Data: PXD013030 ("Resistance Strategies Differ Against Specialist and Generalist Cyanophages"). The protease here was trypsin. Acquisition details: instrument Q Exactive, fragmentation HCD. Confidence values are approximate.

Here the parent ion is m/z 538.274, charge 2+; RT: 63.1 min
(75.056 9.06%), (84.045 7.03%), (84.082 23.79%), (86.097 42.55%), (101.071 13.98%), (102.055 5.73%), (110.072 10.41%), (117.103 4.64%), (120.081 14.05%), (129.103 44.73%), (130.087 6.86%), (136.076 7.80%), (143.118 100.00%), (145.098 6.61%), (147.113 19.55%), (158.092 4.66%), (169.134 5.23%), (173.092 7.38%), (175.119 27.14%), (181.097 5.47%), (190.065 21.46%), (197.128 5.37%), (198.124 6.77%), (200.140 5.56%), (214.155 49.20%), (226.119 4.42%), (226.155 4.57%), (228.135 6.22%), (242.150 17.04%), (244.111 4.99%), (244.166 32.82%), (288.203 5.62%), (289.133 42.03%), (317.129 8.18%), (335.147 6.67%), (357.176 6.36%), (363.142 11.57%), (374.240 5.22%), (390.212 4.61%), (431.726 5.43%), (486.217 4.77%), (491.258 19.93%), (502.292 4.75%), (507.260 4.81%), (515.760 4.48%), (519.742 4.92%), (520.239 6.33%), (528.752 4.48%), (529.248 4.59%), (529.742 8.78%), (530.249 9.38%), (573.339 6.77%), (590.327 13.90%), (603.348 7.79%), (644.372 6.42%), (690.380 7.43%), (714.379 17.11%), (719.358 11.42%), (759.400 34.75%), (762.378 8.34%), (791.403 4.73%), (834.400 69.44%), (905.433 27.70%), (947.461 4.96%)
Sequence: [Carbamidomethyl]-LADEVTAGSR
Reliability: 80%
Other possibilities: none close
Measured neutral mass: 1074.533 Da
Assigned peaks: 143.118 is a_1, 834.400 is y_8, 214.155 is a_2, 86.097 is Imm-L/I, 905.433 is y_9, 175.119 is y_1, 491.258 is y_5, 242.150 is b_2, 590.327 is y_6, 719.358 is y_7, 173.092 is internal-TA, 84.045 is Imm-E-H2O, 145.098 is internal-TA-CO, 357.176 is b_3, 102.055 is Imm-E, 486.217 is b_4, 158.092 is y_1-NH3, 390.212 is y_4